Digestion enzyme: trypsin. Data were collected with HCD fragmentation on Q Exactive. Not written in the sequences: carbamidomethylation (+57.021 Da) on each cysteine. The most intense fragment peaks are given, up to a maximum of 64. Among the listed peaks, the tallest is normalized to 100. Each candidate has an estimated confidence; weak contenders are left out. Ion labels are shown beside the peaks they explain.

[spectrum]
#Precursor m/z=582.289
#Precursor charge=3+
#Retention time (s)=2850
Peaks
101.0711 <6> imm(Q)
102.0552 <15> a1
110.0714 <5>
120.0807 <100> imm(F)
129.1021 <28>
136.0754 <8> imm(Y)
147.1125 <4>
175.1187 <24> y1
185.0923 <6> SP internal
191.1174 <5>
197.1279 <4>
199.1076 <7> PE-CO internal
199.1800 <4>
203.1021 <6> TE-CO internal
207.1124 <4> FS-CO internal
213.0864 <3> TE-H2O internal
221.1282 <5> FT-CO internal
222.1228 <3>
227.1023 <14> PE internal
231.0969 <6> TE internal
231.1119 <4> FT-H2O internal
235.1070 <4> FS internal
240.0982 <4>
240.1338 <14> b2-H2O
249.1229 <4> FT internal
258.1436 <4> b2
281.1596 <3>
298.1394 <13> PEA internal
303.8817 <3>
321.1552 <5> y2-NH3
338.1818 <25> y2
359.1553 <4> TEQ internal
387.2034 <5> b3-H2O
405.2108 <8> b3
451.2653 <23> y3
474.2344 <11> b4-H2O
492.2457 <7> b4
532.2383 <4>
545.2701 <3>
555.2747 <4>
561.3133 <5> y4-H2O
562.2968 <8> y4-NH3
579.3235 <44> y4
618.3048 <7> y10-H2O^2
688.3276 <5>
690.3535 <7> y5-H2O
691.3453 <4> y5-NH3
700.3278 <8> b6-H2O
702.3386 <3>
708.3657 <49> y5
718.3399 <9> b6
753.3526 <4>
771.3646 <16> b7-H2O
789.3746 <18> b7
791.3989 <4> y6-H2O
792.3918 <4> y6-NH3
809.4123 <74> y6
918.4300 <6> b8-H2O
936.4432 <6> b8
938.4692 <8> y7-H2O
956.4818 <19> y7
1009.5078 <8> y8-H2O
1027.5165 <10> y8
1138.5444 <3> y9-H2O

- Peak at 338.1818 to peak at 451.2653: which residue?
  Between the peaks lies a gap of 113.0835, matching leucine or isoleucine (L/I), for which the residue mass is 113.0841.

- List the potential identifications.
    EKFSPEAFTEQLYR: 0.99

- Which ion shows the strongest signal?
  m/z 120.0807 represents imm(F), namely the immonium ion of phenylalanine.